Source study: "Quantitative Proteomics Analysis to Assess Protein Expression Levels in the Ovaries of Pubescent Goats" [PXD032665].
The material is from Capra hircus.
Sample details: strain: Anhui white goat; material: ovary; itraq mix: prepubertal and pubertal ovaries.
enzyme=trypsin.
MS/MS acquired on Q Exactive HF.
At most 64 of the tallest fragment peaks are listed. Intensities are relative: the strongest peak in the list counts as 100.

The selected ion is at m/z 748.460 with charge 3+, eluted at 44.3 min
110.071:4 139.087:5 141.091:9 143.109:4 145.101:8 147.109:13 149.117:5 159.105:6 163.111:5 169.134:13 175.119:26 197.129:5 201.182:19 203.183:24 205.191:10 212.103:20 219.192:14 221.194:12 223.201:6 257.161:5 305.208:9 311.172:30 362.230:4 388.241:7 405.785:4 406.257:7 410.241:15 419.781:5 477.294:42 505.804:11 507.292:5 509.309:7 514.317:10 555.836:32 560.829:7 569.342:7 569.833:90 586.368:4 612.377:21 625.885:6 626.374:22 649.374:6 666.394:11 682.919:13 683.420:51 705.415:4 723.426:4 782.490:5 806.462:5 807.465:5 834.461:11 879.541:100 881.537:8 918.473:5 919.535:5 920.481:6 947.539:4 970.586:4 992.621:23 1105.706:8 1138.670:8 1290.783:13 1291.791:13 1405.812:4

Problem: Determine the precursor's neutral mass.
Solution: 2242.358 Da, found by subtracting 1.00728 from the m/z and multiplying the difference by 3.

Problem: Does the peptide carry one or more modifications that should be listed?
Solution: Yes, specifically an iTRAQ 8-plex tag on the N-terminus and an iTRAQ 8-plex tag on K2.

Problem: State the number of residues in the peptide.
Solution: Number of residues: 15.

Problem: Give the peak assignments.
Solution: y1 175.12; y5 586.37; y6 683.42; y7 782.49; y8 879.54; y9 992.62; y10 1105.71; y12 1290.78; y13 1405.81; b1 406.26; b2++ 419.78; b3++ 477.29; b4++ 505.80; b5 1138.67; b5++ 569.83; b6++ 626.37; b7++ 682.92; y2-NH3 257.16; y5-NH3 569.34; y6-NH3 666.39; b5-H2O++ 560.83; int(PV-CO) 169.13; int(PV) 197.13; int(PN) 212.10; int(VPN) 311.17; int(VPNV) 410.24; int(PVPNV) 507.29; int(PNVVV) 509.31; y12 isotope 1291.79

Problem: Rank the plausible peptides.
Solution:
1. [+304.2054]-TK[+304.2054]DGQILPVPNVVVR	99%

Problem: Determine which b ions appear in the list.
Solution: b1, b2, b3, b4, b5, b6 and b7.

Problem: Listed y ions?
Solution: y1, y5, y6, y7, y8, y9, y10, y12 and y13.